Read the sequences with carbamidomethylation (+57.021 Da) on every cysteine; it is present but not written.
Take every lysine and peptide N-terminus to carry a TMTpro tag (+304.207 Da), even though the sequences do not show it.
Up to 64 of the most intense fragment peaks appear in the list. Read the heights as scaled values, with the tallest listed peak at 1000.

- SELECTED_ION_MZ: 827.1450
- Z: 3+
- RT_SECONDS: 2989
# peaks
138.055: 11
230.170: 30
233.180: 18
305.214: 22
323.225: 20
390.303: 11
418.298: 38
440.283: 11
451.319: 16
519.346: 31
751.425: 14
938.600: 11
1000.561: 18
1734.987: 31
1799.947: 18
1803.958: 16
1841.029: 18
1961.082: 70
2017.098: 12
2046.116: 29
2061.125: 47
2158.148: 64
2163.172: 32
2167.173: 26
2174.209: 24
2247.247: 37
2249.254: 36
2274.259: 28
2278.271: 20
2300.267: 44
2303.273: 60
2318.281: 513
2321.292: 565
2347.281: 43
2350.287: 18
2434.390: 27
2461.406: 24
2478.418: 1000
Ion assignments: 451.319: y1+ +K | 1000.561: y6+ | 1734.987: y10+ | 1961.082: y12+ +PE | 418.298: b1+ +L | 519.346: b2+ +T | 1841.029: b11+ | 390.303: a1+ | 305.214: cleaved tag
Hits:
  LTPESQSKPLETSK, carrying a sodium ion in place of a proton (+21.982 Da) at an undetermined site (0.40)
Observed mass: 2478.413 Da

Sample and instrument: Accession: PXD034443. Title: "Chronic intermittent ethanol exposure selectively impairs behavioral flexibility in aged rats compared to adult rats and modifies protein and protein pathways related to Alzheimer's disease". The sample was obtained from Rattus norvegicus. Experimental condition: material: hippocampus; time: aged (70 weeks old at start); tmt mix: ethanol gavage and water gavage rats; fraction: 7. Enzyme used for proteolysis: trypsin. Spectrometer: Q Exactive HF.